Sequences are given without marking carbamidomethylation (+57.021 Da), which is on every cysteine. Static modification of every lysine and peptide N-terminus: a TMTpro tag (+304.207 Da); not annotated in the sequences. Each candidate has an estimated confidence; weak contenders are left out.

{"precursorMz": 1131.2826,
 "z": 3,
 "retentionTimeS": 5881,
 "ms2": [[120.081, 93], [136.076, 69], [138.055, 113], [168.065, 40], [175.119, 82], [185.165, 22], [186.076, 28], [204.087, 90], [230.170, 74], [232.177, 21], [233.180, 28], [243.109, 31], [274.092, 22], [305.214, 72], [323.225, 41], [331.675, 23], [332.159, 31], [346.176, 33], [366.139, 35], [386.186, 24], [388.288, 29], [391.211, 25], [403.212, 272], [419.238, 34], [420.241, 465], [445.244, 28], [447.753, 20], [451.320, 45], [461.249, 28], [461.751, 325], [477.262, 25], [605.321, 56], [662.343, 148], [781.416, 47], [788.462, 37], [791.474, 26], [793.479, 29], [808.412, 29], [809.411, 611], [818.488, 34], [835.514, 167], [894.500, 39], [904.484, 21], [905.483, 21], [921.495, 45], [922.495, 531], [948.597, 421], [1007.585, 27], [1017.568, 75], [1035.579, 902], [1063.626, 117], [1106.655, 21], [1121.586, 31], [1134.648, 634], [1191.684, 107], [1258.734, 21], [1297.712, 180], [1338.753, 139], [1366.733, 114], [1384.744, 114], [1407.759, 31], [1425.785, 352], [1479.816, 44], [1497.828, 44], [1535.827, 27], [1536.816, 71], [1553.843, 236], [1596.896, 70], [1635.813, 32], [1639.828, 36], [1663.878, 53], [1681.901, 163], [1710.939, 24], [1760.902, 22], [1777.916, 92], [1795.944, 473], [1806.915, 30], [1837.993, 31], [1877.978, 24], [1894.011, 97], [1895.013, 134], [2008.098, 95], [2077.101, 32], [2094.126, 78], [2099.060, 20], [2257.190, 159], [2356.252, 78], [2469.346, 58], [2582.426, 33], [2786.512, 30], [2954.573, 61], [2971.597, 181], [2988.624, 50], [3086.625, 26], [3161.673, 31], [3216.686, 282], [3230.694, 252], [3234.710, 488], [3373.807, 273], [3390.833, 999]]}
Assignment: N(deam)GQGFILVYSLVNQQSFQDIKPMR (0.99)
Modifications: deamidation on N1
Formula: C141[13C]14H245N35[15N]4O43S
Precursor error: +0.1 ppm
Share of listed intensity explained: 63%
Neutral mass: 3390.826 Da
Residues the ladder does not order: P22-M23
Peaks accounted for: {"b7+": 1035.579, "b8+": 1134.648, "b5+": 809.411, "b6+": 922.495, "y12+": 1795.944, "b1+": 420.241, "y5+": 948.597, "y9+": 1425.785, "y3+": 403.212, "y10+": 1553.843, "b21-H2O+": 2971.597, "b9+": 1297.712, "y4+": 835.514, "y11+": 1681.901, "b4+": 662.343, "y8+": 1338.753, "y13+": 1895.013, "y6+": 1063.626, "b10+": 1384.744, "b10-H2O+": 1366.733, "y7+": 1191.684, "y14+": 2008.098, "imm(F)": 120.081, "y1+": 175.119, "b7-H2O+": 1017.568, "cleaved tag": 305.214, "y10-NH3+": 1536.816, "b12+": 1596.896, "imm(Y)": 136.076, "y23-H2O+": 2954.573, "b3+": 605.321, "y11-H2O+": 1663.878, "a5+": 781.416, "b11-H2O+": 1479.816, "b11+": 1497.828, "a6+": 894.500, "y4-NH3+": 818.488, "y15-H2O+": 2077.101, "int(NQ)": 243.109, "a7+": 1007.585, "y10-H2O+": 1535.827, "b2+": 477.262, "b13+": 1710.939, "y3-NH3+": 386.186, "y13-NH3+": 1877.978, "b6-H2O+ 13C": 905.483, "a8+": 1106.655, "b6-H2O+": 904.484}

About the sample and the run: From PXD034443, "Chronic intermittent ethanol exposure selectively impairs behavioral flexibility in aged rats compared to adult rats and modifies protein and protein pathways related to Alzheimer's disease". Species: Rattus norvegicus. Sample conditions: material: hippocampus; time: young adult (8 weeks old at start); tmt mix: ethanol gavage and water gavage rats; fraction: 18. The protease here was trypsin. Analysis was carried out on Q Exactive HF.